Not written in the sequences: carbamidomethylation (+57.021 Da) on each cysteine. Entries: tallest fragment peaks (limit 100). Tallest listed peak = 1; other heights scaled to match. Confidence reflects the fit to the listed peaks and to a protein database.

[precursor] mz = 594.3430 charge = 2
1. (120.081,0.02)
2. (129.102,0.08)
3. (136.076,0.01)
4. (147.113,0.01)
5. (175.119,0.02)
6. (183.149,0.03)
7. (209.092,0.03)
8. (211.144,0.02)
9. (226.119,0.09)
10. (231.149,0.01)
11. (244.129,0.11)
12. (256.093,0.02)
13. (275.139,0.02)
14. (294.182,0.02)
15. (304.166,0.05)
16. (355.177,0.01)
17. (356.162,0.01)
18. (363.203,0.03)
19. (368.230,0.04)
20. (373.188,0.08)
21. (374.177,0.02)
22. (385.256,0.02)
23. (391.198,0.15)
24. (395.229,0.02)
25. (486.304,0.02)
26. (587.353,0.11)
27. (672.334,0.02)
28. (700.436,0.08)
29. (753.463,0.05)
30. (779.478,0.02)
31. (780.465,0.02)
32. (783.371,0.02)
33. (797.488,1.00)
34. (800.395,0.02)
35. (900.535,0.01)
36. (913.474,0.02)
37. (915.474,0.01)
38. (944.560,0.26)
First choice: DKFPITTPLR
Conf.: high, 99%
Not ruled out: none found
Modified residues: none; Elemental formula: C55H90N14O15; Monoisotopic mass: 1186.6710 Da; Backbone bonds with an ion: 7 of 9; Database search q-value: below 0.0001; Protein: Peptidase S1 domain-containing protein (g.11980, A0A1B6F8I6); Residues: 220-229; Neutral mass: 1186.671 Da; Residues the ladder does not order: D1-K2, P8-L9
Peak assignments: [(120.081, "imm(F)"), (175.119, "y1"), (183.149, "int PI-CO"), (211.144, "int PI"), (226.119, "b2-H2O"), (244.129, "b2"), (294.182, "y5^2"), (363.203, "a3"), (368.230, "y3-NH3"), (373.188, "b3-H2O"), (385.256, "y3"), (391.198, "b3"), (486.304, "y4"), (587.353, "y5"), (700.436, "y6"), (779.478, "y7-H2O"), (780.465, "y7-NH3"), (797.488, "y7"), (944.560, "y8")]

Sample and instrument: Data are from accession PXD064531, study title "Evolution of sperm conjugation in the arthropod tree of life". The sample: organism: Cuerna striata; material: spermatostyles (pooled from several males); extract: SDS-PAGE gel slice, in-gel tryptic digest; fraction: gel slice 2. Digestion protease: trypsin. MS/MS acquired on Orbitrap Fusion Lumos.